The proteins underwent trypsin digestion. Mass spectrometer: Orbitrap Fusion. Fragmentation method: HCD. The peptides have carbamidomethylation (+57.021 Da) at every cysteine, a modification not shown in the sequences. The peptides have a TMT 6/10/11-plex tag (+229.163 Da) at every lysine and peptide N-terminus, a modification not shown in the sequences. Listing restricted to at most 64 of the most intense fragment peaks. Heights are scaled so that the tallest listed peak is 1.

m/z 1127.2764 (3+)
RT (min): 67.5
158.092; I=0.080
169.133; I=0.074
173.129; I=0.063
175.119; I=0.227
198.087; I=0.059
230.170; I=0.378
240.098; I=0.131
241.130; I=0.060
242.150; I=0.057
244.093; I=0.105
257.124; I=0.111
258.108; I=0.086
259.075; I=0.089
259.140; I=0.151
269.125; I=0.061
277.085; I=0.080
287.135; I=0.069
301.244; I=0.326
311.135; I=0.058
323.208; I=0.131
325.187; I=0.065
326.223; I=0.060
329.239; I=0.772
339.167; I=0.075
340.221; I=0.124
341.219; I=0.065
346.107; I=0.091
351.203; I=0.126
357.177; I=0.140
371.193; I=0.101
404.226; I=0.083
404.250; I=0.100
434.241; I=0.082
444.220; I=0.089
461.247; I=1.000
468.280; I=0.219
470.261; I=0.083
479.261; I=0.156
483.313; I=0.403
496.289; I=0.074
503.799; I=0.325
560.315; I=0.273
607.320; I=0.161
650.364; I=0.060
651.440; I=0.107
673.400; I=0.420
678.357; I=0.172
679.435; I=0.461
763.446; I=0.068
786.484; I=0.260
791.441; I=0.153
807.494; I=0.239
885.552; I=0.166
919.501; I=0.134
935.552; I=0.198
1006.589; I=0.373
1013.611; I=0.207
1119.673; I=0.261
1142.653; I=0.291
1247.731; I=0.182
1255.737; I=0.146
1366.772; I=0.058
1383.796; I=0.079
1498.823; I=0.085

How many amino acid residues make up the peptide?
It has 30 residues.

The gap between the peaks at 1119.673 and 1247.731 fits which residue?
Subtraction gives 128.058, which matches the residue mass of glutamine (Q) (128.059).

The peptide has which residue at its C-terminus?
R = arginine.

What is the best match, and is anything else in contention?
VPGPVQQALQSAEM[Oxidation]SLDQIEQVILVGGATR
Match confidence: firm

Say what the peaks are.
y1 175.119; y4 404.226; y5 461.247; y6 560.315; y7 673.400; y8 786.484; y9 885.552; y10 1013.611; y11 1142.653; y12 1255.737; y13 1383.796; y14 1498.823; b1 329.239; b3 483.313; b5 679.435; b6 807.494; b7 935.552; b8 1006.589; b9 1119.673; b10 1247.731; y1-NH3 158.092; y2-NH3 259.140; y5-NH3 444.220; y13-NH3 1366.772; a1 301.244; a5 651.440; internal EQ-H2O 240.098; internal LQ 242.150; internal DQ 244.093; internal QQ 257.124; internal EQ 258.108; internal EM[Oxidation]-H2O 259.075; internal QSA-H2O 269.125; internal EM[Oxidation] 277.085; internal QSA 287.135; internal PVQ 325.187; internal QVI 341.219; internal PGPV 351.203; internal LDQ 357.177; internal QIE 371.193; internal LDQI 470.261; internal PGPVQ 479.261; internal PGPVQQ 607.320; whole tag 230.170

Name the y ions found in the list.
y1, y4, y5, y6, y7, y8, y9, y10, y11, y12, y13 and y14.

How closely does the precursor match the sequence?
Using the theoretical m/z of 1127.2746, one obtains an error of +1.6 ppm.